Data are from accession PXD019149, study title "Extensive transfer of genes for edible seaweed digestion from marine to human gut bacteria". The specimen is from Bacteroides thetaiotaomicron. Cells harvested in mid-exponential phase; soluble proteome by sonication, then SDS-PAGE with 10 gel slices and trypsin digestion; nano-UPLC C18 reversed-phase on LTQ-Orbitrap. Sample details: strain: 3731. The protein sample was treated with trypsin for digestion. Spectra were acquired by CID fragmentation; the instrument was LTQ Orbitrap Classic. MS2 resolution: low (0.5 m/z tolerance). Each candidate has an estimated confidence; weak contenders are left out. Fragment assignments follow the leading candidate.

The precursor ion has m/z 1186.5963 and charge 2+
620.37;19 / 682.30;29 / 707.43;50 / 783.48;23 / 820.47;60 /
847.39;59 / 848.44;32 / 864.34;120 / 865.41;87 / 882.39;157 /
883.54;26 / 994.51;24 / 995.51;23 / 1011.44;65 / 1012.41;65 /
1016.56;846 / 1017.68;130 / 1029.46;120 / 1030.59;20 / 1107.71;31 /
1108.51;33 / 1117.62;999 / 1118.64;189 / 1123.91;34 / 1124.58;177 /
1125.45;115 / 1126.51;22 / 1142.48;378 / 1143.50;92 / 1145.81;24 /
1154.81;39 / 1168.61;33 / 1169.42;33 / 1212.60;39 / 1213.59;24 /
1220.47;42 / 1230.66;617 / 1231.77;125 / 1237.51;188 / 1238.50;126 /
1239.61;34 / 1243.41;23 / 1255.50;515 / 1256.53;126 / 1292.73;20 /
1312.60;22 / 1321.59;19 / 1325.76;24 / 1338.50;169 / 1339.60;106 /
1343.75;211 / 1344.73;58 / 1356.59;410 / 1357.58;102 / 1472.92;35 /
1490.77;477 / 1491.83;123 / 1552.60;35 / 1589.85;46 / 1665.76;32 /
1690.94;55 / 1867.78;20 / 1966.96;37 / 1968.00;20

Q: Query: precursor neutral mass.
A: Mass (neutral) 2371.178 Da, computed as (m/z − 1.00728) × 2.

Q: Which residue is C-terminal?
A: Lysine [K].

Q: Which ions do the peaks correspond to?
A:
1117.62 → y10
1016.56 → y9
1230.66 → y11
1255.50 → b10
1490.77 → y13
1356.59 → b11
1142.48 → b9
1343.75 → y12
1118.64 → y10 iso1
1237.51 → b10-H2O
1124.58 → b9-H2O
1338.50 → b11-H2O
882.39 → b7
1017.68 → y9 iso1
1238.50 → b10-H2O iso1
1256.53 → b10 iso1
1231.77 → y11 iso1
1491.83 → y13 iso1
1029.46 → b8
864.34 → b7-H2O
1357.58 → b11 iso1
1143.50 → b9 iso1
1011.44 → b8-H2O
820.47 → y7
1344.73 → y12 iso1
1690.94 → y15
707.43 → y6
1589.85 → y14
1212.60 → y11-H2O
1966.96 → b17
1472.92 → y13-H2O
1665.76 → b14
682.30 → b5
883.54 → b7 iso1
1325.76 → y12-H2O
1968.00 → b17 iso1
1030.59 → b8 iso1
1867.78 → b16
620.37 → y5

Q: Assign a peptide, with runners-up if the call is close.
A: M[Oxidation]NQYETVFILTPVLSDVQMK, 99%

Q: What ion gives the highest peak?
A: Identity of m/z 1117.62: y10 - the last 10 residues (TPVLSDVQMK), charge 1+.

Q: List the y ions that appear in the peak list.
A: y5, y6, y7, y9, y10, y11, y12, y13, y14 and y15.

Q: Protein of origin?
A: Small ribosomal subunit protein bS6 (rpsF, Q8A5S5), residues 1 to 20.

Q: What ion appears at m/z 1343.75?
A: That's y12 at m/z 1343.75, in other words the last 12 residues (ILTPVLSDVQMK), charge 1+.